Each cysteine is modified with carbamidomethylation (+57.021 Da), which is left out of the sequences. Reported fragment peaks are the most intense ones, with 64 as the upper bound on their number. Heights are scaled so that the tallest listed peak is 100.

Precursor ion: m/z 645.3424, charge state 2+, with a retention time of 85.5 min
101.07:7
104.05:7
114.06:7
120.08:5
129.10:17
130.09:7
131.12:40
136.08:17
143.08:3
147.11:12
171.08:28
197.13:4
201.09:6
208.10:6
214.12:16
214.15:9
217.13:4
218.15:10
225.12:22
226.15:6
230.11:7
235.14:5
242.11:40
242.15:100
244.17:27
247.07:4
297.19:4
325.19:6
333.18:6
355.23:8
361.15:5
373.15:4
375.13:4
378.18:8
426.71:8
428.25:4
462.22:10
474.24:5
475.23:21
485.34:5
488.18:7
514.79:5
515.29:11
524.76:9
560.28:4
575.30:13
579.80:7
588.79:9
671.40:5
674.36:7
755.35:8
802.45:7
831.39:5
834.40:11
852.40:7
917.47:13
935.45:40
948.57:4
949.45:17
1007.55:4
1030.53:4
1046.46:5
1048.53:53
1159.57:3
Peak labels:
147.11  y(1)
218.15  y(2)
333.18  y(3)
462.22  y(4)
575.30  y(5)
674.36  y(6)
834.40  y(7)
935.45  y(8)
1048.53  y(9)
588.79  y(10)²⁺
242.15  b(2)
355.23  b(3)
129.10  y(1)-H2O
130.09  y(1)-NH3
1030.53  y(9)-H2O
1159.57  y(10)-NH3
579.80  y(10)-H2O²⁺
225.12  b(2)-NH3
214.15  a(2)
361.15  int TCV
474.24  int ITCV
101.07  immonium Q
Possible peptides:
  LQITCVIEDAK (99%)
Modified residues: only the fixed ones; Molecular formula: C55H96N14O19S; Monoisotopic mass: 1288.6697 Da; Precursor mass error: +0.4 ppm; Matched intensity: 47%; Backbone bonds with an ion: 10 of 10; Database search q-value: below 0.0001; From protein: Elongation factor 1-delta (NEMVEDRAFT_v1g219557, A7SYL3); Protein's organism: Nematostella vectensis

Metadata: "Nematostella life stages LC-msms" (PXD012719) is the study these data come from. Species: Nematostella vectensis. Proteolytic enzyme: trypsin. Acquired on Q Exactive with HCD.